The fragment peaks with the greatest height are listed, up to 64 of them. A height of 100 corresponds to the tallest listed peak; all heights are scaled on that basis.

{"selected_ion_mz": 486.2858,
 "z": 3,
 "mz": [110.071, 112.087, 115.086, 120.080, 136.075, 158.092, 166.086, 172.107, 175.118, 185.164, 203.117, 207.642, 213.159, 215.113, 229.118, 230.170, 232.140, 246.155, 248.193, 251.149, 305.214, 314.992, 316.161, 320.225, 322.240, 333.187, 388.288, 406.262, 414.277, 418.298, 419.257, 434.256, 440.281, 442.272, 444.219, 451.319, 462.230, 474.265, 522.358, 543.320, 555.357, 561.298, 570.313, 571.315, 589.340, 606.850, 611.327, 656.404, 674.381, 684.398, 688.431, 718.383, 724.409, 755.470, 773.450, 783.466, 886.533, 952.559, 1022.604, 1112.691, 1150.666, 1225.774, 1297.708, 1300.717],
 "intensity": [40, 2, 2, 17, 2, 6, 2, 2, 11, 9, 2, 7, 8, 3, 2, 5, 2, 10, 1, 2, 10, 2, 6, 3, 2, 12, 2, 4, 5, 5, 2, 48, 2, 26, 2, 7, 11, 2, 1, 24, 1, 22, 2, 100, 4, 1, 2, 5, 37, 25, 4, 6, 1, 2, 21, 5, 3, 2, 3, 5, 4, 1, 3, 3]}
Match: (+304.21)-EHLVLVETGR
Confidence: secure
Alternative assignments: none found
Modifications: a TMTpro tag on the N-terminus
Explained intensity: 74%
Protein match: Arf-GAP with Rho-GAP domain, ANK repeat and PH domain-containing protein 3 (Arap3, Q8R5G7)
Residues: 866-875
Protein's organism: Mus musculus
Measured neutral mass: 1455.836 Da
Fragment annotation:
110.071,immonium H
112.087,immonium R-NH3
158.092,y1-NH3
175.118,y1
185.164,internal-LV-CO
213.159,internal-LV
215.113,y2-NH3
229.118,internal-VE
232.140,y2
251.149,internal-HL
305.214,whole tag
316.161,y3-NH3
333.187,y3
406.262,a1
434.256,b1
444.219,y4-H2O
462.230,y4
543.320,a2
561.298,y5
571.315,b2
656.404,a3
674.381,y6
684.398,b3
755.470,a4
773.450,y7
783.466,b4
886.533,y8

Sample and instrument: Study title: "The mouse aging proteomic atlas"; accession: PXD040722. Species sampled: Mus musculus. Sample conditions: strain: C57BL/6J; genotype: wild type; mixed in run: ages 6, 15, 24 and 30 months. Digestion was done with trypsin. The peptides were measured on Orbitrap Fusion Lumos.